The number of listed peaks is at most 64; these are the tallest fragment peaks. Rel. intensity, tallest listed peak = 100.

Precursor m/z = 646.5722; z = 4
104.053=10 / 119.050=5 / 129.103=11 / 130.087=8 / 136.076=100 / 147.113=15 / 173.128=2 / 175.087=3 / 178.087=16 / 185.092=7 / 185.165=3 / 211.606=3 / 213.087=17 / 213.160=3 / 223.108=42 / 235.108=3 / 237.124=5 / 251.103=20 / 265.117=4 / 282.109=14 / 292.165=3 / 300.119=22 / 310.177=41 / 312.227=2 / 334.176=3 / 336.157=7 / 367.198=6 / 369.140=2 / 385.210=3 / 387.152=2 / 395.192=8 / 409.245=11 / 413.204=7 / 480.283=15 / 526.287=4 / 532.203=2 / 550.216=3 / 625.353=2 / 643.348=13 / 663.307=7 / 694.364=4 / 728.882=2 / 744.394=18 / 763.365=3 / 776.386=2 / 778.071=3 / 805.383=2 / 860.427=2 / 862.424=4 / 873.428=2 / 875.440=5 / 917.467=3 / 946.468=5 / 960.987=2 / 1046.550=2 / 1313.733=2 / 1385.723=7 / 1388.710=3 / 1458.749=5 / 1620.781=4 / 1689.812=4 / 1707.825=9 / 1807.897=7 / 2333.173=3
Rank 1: YSPDSIIVVLTNPVDAMTYAVYK and an aluminium ion in place of three protons (+23.958 Da), position not fixed by the fragments
Match probability: 90%
Other contenders: none
Protein match: Malate dehydrogenase (mdh, P49814); Position in protein: 114-136; Protein's organism: Bacillus subtilis; Measured neutral mass: 2582.260 Da
Fragment ions: 136.076 imm(Y), 223.108 a2, 310.177 y2, 300.119 internal SPD, 251.103 b2, 744.394 y6, 213.087 internal PD, 147.113 y1, 480.283 y4, 282.109 internal SPD-H2O, 643.348 y5, 129.103 y1-H2O, 409.245 y3, 104.053 imm(M), 130.087 y1-NH3, 1807.897 y16, 663.307 b6, 185.092 internal SP, 336.157 internal TYA, 413.204 internal PDSI, 237.124 internal TY-CO, 946.468 y8, 526.287 internal PDSII, 265.117 internal TY, 1620.781 b15-NH3, 292.165 y2-H2O, 235.108 internal YA, 185.165 internal IV-CO, 2333.173 y21, 550.216 b5, 334.176 internal YAV, 213.160 internal IV, 532.203 b5-H2O, 387.152 internal SPDS, 625.353 internal PDSIIV, 960.987 y17++, 805.383 y14++, 776.386 b7, 312.227 internal IVV

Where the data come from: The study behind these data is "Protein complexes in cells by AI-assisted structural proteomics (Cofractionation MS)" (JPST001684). The material is from Bacillus subtilis subsp. subtilis str. 168. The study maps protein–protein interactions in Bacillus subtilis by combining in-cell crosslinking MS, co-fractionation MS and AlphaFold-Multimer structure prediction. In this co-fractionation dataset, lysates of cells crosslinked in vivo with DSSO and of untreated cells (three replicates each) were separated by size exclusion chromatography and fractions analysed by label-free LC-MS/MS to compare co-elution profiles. The sample: strain: 168. Proteins were subjected to digestion with trypsin. What were the spectra measured on? Q Exactive.